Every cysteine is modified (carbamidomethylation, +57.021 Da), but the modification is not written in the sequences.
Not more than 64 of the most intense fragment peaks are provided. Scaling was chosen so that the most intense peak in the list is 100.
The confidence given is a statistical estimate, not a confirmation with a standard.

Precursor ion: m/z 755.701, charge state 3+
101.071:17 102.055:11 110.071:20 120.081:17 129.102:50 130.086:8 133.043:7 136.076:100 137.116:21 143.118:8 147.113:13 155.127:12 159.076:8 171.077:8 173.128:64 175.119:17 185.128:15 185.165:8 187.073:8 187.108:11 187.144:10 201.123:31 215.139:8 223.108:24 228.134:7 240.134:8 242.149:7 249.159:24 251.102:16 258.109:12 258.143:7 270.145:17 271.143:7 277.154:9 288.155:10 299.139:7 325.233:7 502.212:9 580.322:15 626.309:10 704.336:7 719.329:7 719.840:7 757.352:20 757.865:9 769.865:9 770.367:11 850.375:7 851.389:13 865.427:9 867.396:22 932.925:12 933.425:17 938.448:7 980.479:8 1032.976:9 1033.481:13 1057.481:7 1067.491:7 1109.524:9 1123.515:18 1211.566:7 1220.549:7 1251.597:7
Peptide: SISLYYTGEKGQN[Deamidated]QDYRGGK
Assignment confidence: 50%
Other candidates: SISLYYTGEKGQNQ[Deamidated]DYRGGK, probability 40%; SISLYYTGEKGQ[Deamidated]NQDYRGGK, probability 10%
These differ only in where the modification sits.
Protein match: Nucleolin (NCL, P19338)
Protein positions: 458-477
Protein's organism: Homo sapiens
Neutral mass: 2264.081 Da
Peak identities (top candidate):
101.071 17 imm. Q
102.055 11 imm. E
110.071 20 n/a
120.081 17 n/a
129.102 50 y1-H2O
130.086 8 y1-NH3
133.043 7 n/a
136.076 100 imm. Y
137.116 21 n/a
143.118 8 n/a
147.113 13 y1
155.127 12 n/a
159.076 8 internal-TG
171.077 8 n/a
173.128 64 a2
175.119 17 n/a
185.128 15 n/a
185.165 8 n/a
187.073 8 internal-GE
187.108 11 y2-NH3
187.144 10 n/a
201.123 31 b2
215.139 8 n/a
223.108 24 n/a
228.134 7 n/a
240.134 8 internal-EK-H2O
242.149 7 n/a
249.159 24 internal-LY-CO
251.102 16 n/a
258.109 12 n/a
258.143 7 internal-EK
270.145 17 b3-H2O
271.143 7 n/a
277.154 9 internal-LY
288.155 10 b3
299.139 7 n/a
325.233 7 n/a
502.212 9 n/a
580.322 15 y5
626.309 10 y11(2+)
704.336 7 n/a
719.329 7 y13(2+)
719.840 7 n/a
757.352 20 n/a
757.865 9 n/a
769.865 9 y14(2+)
770.367 11 y14(2+) isotope
850.375 7 n/a
851.389 13 y15(2+)
865.427 9 n/a
867.396 22 n/a
932.925 12 y16(2+)
933.425 17 y16(2+) isotope
938.448 7 y8
980.479 8 y17-H2O(2+)
1032.976 9 y18(2+)
1033.481 13 y18(2+) isotope
1057.481 7 n/a
1067.491 7 n/a
1109.524 9 n/a
1123.515 18 y10
1211.566 7 n/a
1220.549 7 n/a
1251.597 7 y11

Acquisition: Sample from Homo sapiens. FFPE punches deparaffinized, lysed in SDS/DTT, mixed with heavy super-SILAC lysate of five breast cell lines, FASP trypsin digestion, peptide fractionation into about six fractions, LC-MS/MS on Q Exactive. Recorded for this sample: material: breast tumour tissue (FFPE) spiked with super-SILAC mix. The proteins had been digested by trypsin. The fragments were produced by HCD.